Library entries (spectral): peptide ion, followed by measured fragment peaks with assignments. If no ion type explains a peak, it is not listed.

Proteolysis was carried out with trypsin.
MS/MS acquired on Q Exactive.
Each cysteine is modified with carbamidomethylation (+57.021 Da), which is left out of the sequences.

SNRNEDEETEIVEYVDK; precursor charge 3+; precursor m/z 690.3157
> 147.113 (46) y(1)
> 185.165 (18) internal IV-CO
> 201.123 (13) internal VE-CO
> 203.103 (11) internal ET-CO
> 213.087 (18) internal ET-H2O
> 213.160 (14) internal IV
> 229.118 (30) internal VE
> 231.097 (33) internal ET
> 262.139 (76) y(2)
> 361.208 (46) y(3)
> 374.170 (11) internal VEY-H2O
> 392.182 (27) internal VEY
> 524.272 (53) y(4)
> 653.314 (46) y(5)
> 716.296 (33) b(6)
> 752.383 (100) y(6)
> 845.338 (37) b(7)
> 865.464 (34) y(7)
> 974.382 (42) b(8)
> 994.506 (11) y(8)
> 1204.470 (61) b(10)
Est. probability: 0.99

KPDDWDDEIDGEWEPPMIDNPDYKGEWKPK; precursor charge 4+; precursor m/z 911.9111
> 302.099 (26) internal DGE
> 326.153 (8) internal PPM
> 342.184 (16) internal PMI
> 360.104 (7) internal DDE
> 372.261 (25) y(3)
> 373.151 (8) internal GEW
> 439.238 (22) internal PPMI
> 518.285 (8) y(8)++
> 554.265 (42) internal PPMID
> 558.340 (25) y(4)
> 642.289 (8) b(5)
> 668.307 (23) internal PPMIDN
> 744.405 (53) y(6)
> 757.314 (16) b(6)
> 872.343 (25) b(7)
> 957.976 (68) y(16)++
> 1001.385 (63) b(8)
> 1035.562 (20) y(8)
> 1114.469 (48) b(9)
> 1171.543 (8) y(19)-NH3++
> 1229.497 (28) b(10)
> 1247.638 (21) y(10)
> 1286.514 (17) b(11)
> 1361.682 (17) y(11)
> 1397.549 (26) b(12)-H2O
> 1415.560 (100) b(12)
> 1730.684 (39) b(14)
Est. probability: 0.99

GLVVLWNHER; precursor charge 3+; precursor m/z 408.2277
> 86.097 (100) immonium L/I
> 110.072 (4) immonium H
> 143.118 (93) a(2)
> 158.092 (5) y(1)-NH3
> 159.092 (39) immonium W
> 171.113 (24) b(2)
> 171.149 (35) internal VV-CO
> 175.119 (23) y(1)
> 185.165 (18) internal LV-CO
> 199.144 (20) internal VV
> 213.160 (4) internal LV
> 270.181 (4) b(3)
> 272.176 (4) internal LW-CO
> 300.170 (3) internal LW
> 304.162 (5) y(2)
> 424.193 (2) y(3)-NH3
> 427.717 (3) y(6)++
> 441.221 (8) y(3)
> 538.238 (4) y(4)-NH3
> 555.264 (21) y(4)
> 724.317 (4) y(5)-NH3
> 741.343 (30) y(5)
> 854.427 (22) y(6)
> 953.492 (2) y(7)
Est. probability: 0.99

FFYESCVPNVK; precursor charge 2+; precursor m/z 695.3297
> 102.055 (2) immonium E
> 120.081 (100) immonium F
> 129.102 (12) y(1)-H2O
> 130.086 (2) y(1)-NH3
> 136.076 (34) immonium Y
> 147.113 (6) y(1)
> 212.103 (9) internal PN
> 217.082 (1) internal ES
> 246.181 (2) y(2)
> 265.118 (8) internal YE-CO
> 267.149 (46) a(2)
> 283.144 (2) internal FY-CO
> 293.113 (8) internal YE
> 295.144 (18) b(2)
> 311.138 (1) internal FY
> 311.171 (11) internal VPN
> 360.225 (2) y(3)
> 380.145 (2) internal YES
> 440.250 (4) y(4)-NH3
> 457.277 (49) y(4)
> 556.345 (4) y(5)
> 716.376 (4) y(6)
> 803.409 (12) y(7)
> 914.438 (2) y(8)-H2O
> 932.450 (11) y(8)
> 1095.513 (13) y(9)
Est. probability: 0.99